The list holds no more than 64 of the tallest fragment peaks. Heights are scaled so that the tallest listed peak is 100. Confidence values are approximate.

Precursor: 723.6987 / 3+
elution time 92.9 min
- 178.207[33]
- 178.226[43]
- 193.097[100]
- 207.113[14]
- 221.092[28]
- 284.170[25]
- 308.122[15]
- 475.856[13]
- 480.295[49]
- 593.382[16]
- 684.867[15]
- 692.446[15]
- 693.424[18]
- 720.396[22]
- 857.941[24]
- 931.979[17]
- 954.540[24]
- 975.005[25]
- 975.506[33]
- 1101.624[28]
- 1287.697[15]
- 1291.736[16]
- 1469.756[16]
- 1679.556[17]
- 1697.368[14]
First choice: GYSFYLAHEFFDVLPVHK, probability 99%
PTMs: none | Formula: C107H145N23O26 | Share of listed intensity explained: 60% | Bond coverage: 9 of 17 | Source protein: Protein arginine methyltransferase NDUFAF7, mitochondrial (NDUFAF7, Q7L592) | Protein positions: 208-225 | Taxon: Homo sapiens | Observed mass: 2168.074 Da | Order taken from the database: G1-Y2, Y5-E9, F11-D12, P15-V16, H17-K18
Assigned peaks: 193.097 is a2; 221.092 is b2; 284.170 is y2; 308.122 is b3; 480.295 is y4; 593.382 is y5; 692.446 is y6; 857.941 is y14(2+); 954.540 is y8; 975.005 is y16(2+); 975.506 is y16(2+) 13C; 1101.624 is y9

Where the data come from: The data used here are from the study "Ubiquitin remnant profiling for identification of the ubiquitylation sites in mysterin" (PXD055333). Sample source (organism): Homo sapiens. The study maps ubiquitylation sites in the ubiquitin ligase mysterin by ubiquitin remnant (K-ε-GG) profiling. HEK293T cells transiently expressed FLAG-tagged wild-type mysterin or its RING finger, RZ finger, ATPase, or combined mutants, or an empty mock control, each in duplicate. Sample details: strain: HEK293T; material: cells; genotype: mysterin RING finger and RZ finger mutant (H4014N/H4509A) overexpression; extract: K-ε-GG ubiquitin remnant peptide enrichment. Proteolytic enzyme: trypsin. MS2 spectra: HCD, acquired on Orbitrap Fusion Lumos.